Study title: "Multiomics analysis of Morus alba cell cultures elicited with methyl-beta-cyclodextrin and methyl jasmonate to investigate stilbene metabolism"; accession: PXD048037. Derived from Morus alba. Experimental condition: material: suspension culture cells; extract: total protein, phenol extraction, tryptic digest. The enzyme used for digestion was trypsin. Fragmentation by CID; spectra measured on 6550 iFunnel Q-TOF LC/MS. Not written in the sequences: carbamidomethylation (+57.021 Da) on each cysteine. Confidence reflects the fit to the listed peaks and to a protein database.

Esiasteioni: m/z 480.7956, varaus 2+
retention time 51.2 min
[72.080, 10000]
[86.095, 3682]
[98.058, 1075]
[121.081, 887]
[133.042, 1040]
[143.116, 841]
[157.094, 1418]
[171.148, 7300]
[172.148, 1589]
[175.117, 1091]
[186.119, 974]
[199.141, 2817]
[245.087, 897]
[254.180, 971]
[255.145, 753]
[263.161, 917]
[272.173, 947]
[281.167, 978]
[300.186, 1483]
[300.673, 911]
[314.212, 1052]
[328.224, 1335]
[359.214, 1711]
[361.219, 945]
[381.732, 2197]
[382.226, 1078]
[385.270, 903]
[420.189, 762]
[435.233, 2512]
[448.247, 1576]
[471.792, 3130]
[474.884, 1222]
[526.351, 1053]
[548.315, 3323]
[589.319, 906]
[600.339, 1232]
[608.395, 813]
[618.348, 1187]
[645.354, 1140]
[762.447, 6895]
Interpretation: VVTLLYPR [99%]
Mods: none
Chemical formula: C46H77N11O11
Monoisotopic mass: 959.5804 Da
Precursor mass error: -3.9 ppm
Intensity explained: 62%
Bond coverage: 6 of 7
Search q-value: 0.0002
From protein: Putative quinone-oxidoreductase-like protein (L484_015811, W9RDN0)
Position in protein: 93-100
Neutral mass: 959.577 Da
Ion assignments: 72.080: V immonium; 86.095: L/I immonium; 171.148: a2; 175.117: y1; 199.141: b2; 255.145: y2-NH3; 272.173: y2; 300.186: b3; 381.732: y6^2; 435.233: y3; 471.792: p-H2O^2; 526.351: b5; 548.315: y4; 762.447: y6